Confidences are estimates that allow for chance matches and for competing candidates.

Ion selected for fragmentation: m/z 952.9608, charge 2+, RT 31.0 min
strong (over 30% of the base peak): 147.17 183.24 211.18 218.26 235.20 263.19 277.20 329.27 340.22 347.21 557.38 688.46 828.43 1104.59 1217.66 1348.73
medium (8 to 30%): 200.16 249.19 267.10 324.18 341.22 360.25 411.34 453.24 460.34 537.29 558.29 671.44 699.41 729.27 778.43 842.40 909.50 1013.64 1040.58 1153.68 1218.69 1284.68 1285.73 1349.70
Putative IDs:
1. VYIGEHEM[+15.9949]EIMPLEAK | 99%
Chemical formula: C84H133N19O27S2
Cleavages seen: 10 of 15
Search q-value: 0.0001
Source protein: Larval-specific very high density lipoprotein precursor (726182, A0A7M6UWP8)
Protein's organism: Apis mellifera
Observed mass: 1903.907 Da
Order not shown by the fragments: V1-Y2, I3-H6, M8-E9
Assignments:
147.17 y1
200.16 y2-18
218.26 y2
235.20 a2
263.19 b2
329.27 y3-18
347.21 y3
460.34 y4
557.38 y5
558.29 y5+i
671.44 a6 or y6-17
688.46 y6
699.41 b6
828.43 b7
1104.59 b9
1217.66 b10
1218.69 b10+i
1348.73 b11
1349.70 b11+i

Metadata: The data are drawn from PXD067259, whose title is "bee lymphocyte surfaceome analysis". The sample was sourced from Apis mellifera. The sample: material: hemocytes; extract: cell-surface tryptic shaving peptides. Proteins were digested with trypsin. Spectra from Orbitrap Exploris 240, fragmentation method HCD. The fragment scans are low resolution (about ±0.5 m/z).